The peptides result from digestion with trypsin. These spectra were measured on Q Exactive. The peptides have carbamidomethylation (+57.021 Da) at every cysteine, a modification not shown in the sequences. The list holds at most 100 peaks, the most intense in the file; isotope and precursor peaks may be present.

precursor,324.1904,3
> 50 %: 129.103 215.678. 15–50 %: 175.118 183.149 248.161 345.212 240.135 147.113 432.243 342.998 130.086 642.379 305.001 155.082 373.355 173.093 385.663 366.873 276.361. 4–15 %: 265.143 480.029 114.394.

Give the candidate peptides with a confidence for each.
AEKPISPTK (0.99)

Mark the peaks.
129.10: y1-H2O
130.09: y1-NH3
147.11: y1
173.09: a2
248.16: y2
345.21: y3
432.24: y4
642.38: y6

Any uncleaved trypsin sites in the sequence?
It has none.

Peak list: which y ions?
y1, y2, y3, y4 and y6.

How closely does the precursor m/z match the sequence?
Computed m/z 324.1904, giving -0.1 ppm error.

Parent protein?
Hydroxymycolate synthase MmaA4 (mmaA4, Q79FX8), residues 5 to 13.